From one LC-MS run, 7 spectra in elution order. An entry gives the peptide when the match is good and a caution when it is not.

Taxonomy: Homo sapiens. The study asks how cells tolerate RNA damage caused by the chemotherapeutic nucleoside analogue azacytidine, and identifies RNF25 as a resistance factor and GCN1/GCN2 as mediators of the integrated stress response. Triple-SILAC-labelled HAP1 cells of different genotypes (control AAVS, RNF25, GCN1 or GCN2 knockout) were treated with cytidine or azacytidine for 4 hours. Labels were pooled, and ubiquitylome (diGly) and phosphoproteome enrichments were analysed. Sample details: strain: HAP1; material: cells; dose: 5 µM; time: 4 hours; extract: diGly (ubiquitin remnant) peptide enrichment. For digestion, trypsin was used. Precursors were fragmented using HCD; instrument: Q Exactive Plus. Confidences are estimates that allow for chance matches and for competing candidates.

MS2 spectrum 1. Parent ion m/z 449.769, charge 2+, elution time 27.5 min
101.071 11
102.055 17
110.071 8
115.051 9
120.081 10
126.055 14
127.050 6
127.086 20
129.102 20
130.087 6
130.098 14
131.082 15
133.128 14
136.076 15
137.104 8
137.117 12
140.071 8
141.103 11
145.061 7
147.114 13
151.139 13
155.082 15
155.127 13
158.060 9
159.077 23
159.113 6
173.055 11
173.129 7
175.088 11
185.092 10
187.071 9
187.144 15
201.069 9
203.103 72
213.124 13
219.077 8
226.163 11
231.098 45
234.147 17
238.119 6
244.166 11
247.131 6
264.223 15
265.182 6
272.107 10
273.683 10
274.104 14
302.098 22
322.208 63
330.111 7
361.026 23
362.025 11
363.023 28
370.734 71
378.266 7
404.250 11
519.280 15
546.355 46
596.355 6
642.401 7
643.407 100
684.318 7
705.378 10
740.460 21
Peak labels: 643.407 (y7); 370.734 (y8²⁺); 322.208 (y7²⁺); 546.355 (y6); 159.077 (b2); 740.460 (y8); 131.082 (a2); 133.128 (y1-H2O); 151.139 (y1); 273.683 (y6²⁺); 378.266 (y4); 238.119 (b3-H2O); 265.182 (y3)
Interpretation: TGPPPALGGK(+4)
How sure: 99%
Alternatives: nothing close
PTMs: a SILAC label on K10
Calculated mass: 897.5222 Da
Share of listed intensity explained: 36%
Species: Homo sapiens
Stretches of unproven order: T1-G2, P5-A6

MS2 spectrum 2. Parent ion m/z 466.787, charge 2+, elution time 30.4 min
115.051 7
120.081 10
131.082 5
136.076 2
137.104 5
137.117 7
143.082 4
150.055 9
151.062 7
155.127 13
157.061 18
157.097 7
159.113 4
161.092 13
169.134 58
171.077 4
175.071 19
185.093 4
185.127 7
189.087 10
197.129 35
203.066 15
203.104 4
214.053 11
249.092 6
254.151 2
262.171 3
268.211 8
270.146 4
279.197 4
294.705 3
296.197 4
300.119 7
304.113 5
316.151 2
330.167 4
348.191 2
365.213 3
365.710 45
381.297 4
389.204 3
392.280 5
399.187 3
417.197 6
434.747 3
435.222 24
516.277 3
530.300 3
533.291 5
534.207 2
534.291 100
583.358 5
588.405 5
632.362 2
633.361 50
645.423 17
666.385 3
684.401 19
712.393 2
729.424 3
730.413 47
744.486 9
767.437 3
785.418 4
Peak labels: 645.423 (y6); 161.092 (a2); 189.087 (b2); 744.486 (y7); 588.405 (y5); 392.280 (y3); 270.146 (b3-H2O); 171.077 (b2-H2O); 279.197 (y2); 294.705 (y5²⁺); 262.171 (y2-NH3)
Interpretation: TSVGPVIQK(+4)
How sure: 60%
Alternatives: anything else, probability 40%

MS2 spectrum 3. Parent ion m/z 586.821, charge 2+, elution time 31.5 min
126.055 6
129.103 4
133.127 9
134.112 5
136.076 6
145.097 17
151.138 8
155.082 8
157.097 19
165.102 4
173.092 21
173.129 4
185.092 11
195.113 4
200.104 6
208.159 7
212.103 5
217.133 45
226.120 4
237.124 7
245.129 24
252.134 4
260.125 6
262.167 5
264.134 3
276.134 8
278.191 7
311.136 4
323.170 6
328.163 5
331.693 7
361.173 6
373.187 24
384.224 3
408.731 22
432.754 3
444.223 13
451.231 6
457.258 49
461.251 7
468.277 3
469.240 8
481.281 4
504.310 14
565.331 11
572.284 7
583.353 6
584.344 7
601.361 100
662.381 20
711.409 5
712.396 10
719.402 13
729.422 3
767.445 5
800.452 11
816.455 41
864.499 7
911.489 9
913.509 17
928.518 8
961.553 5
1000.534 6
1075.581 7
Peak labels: 457.258 (y9²⁺); 816.455 (y8); 408.731 (y8²⁺); 173.092 (b2); 662.381 (y6); 913.509 (y9); 145.097 (a2); 719.402 (y7); 565.331 (y5); 133.127 (y1-H2O); 151.138 (y1); 155.082 (b2-H2O); 331.693 (y6²⁺); 208.159 (y2); 260.125 (b3); 136.076 (imm Y); 1000.534 (y10); 134.112 (y1-NH3); 252.134 (PPG internal); 468.277 (y4)
Interpretation: TASPPGPPPYGK(+4)
How sure: 99%
Alternatives: nothing close
PTMs: a SILAC label on K12
Calculated mass: 1171.6175 Da
Share of listed intensity explained: 38%
Species: Homo sapiens
Stretches of unproven order: T1-A2, P9-Y10

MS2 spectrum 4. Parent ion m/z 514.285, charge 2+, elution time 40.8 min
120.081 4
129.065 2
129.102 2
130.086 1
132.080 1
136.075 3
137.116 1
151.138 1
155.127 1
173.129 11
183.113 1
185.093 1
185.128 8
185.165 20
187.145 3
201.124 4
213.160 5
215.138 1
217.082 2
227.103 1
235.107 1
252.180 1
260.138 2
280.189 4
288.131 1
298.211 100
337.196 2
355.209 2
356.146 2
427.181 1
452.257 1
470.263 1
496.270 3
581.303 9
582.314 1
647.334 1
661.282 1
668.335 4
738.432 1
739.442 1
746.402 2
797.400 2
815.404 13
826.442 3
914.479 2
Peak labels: 185.165 (a2); 815.404 (y7); 581.303 (y5); 213.160 (b2); 668.335 (y6); 120.081 (imm F); 356.146 (PEE internal); 797.400 (y7-H2O); 914.479 (y8); 337.196 (y3-H2O); 355.209 (y3); 427.181 (PEEA internal); 137.116 (y1-H2O); 155.127 (y1)
Interpretation: IVFSPEEAK(+8)
How sure: 99%
Alternatives: nothing close
PTMs: a heavy SILAC label on K9
Calculated mass: 1026.5477 Da
Share of listed intensity explained: 29%
Species: Homo sapiens
Stretches of unproven order: P5-E6, E7-A8

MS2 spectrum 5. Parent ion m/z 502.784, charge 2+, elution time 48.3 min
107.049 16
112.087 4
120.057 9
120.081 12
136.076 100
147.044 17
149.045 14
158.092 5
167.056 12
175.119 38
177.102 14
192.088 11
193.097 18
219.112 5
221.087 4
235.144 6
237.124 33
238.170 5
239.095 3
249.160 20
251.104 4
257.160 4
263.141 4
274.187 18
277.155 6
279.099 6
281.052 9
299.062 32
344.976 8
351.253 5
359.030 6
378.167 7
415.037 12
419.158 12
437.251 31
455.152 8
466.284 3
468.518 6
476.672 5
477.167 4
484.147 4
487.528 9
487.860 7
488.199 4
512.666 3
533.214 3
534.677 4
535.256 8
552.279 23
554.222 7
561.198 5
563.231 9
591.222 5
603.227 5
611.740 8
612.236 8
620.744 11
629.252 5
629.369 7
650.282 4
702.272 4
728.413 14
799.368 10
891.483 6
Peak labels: 136.076 (imm Y); 249.160 (a2); 728.413 (y6); 378.167 (VYD internal); 277.155 (b2); 891.483 (y7); 238.170 (y2); 351.253 (y3); 466.284 (y4)
Interpretation: LYVYDLSK(+4)
How sure: 70%
Alternatives: anything else, probability 30%

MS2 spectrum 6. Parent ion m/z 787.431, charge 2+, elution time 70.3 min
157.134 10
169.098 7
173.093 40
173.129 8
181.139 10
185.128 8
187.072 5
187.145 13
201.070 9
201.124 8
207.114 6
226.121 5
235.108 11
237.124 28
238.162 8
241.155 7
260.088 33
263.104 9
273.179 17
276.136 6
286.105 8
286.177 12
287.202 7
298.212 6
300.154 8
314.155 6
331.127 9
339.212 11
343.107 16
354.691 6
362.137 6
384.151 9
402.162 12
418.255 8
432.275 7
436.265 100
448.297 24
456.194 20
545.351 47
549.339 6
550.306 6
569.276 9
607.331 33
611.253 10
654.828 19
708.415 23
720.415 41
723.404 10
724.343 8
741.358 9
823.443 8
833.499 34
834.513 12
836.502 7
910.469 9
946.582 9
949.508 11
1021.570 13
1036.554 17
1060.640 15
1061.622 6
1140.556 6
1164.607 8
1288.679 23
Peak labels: 436.265 (y4); 720.415 (y7); 173.093 (b2); 833.499 (y8); 607.331 (y6); 1288.679 (y11); 456.194 (IC[+125.0477]N internal); 343.107 (C[+125.0477]N internal); 286.177 (b3); 339.212 (y3); 157.134 (AI-CO internal); 611.253 (b5-NH3); 569.276 (IC[+125.0477]NL internal); 946.582 (y9); 741.358 (b6); 418.255 (y4-H2O); 185.128 (AI internal); 550.306 (y5)
Interpretation: TAIC[+125.0477]NLILGNPPSK[+8.0142]
How sure: 90%
Alternatives: nothing close
Species: Homo sapiens

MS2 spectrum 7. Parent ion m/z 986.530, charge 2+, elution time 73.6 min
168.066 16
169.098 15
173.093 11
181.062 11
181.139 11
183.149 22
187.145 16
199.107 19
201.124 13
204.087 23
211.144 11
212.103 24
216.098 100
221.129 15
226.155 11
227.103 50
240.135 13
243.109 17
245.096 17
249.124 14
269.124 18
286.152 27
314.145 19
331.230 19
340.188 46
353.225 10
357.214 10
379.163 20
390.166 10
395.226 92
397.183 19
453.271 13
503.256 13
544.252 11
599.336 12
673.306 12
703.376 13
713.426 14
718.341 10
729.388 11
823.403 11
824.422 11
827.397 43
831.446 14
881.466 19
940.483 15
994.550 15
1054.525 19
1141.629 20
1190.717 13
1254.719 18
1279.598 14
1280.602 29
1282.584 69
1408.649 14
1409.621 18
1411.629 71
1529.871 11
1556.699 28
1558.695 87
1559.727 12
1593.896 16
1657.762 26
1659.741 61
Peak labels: 216.098 (b2); 395.226 (y3); 340.188 (PEI internal); 1141.629 (y11); 379.163 (b3); 331.230 (y3-CH4SO); 881.466 (y9); 1254.719 (y12); 1593.896 (y15); 994.550 (y10); 713.426 (PEIIFL internal); 1190.717 (y12-CH4SO); 453.271 (PEII internal); 718.341 (b6); 390.166 (YPE internal)
Interpretation: SQYPEIIFLGTGSAIPM(ox)K(+4)
How sure: 70%
Alternatives: anything else, probability 30%